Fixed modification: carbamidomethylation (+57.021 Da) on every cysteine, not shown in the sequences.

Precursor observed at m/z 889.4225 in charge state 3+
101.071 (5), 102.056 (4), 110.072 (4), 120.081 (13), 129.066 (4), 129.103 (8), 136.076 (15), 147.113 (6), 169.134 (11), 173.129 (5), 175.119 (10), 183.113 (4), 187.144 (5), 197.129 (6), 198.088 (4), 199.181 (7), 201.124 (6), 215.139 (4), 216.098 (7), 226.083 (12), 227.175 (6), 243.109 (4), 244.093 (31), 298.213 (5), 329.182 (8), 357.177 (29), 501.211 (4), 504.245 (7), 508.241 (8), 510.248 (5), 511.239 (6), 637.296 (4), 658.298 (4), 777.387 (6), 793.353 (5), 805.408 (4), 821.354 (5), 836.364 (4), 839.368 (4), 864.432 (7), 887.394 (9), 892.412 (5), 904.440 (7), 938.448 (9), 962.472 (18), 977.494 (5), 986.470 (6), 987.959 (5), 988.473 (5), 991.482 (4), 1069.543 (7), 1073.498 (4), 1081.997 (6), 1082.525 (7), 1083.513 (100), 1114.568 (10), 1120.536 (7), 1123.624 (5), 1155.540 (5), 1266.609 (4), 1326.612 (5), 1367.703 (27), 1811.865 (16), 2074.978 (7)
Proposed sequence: (fo)-SQIFSTYSDNQPGVHIQVFEGER - medium; or S(fo)QIFSTYSDNQPGVHIQVFEGER - very low
Same sequence; the site is what is uncertain.
Precursor neutral mass: 2665.246 Da
Ions assigned for the first candidate:
mz,ion
101.071,immonium Q
102.056,immonium E
110.072,immonium H
120.081,immonium F
136.076,immonium Y
175.119,y1
216.098,a2
226.083,b2-H2O
244.093,b2
329.182,a3
357.177,b3
504.245,b4
637.296,y5
805.408,y14++
836.364,b15-H2O++
864.432,y7
977.494,y8
987.959,y17++
1073.498,y19-NH3++
1081.997,y19++
1114.568,y9
1155.540,y20++
1367.703,y12
1811.865,y16

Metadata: Biological source: Trypanosoma brucei. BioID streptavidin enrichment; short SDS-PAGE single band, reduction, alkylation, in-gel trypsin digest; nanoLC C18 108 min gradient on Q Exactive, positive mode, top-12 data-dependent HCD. Enzyme used for proteolysis: trypsin. MS used: Q Exactive. Processing: isotope clusters collapsed and converted to charge 1; other peaks left as measured.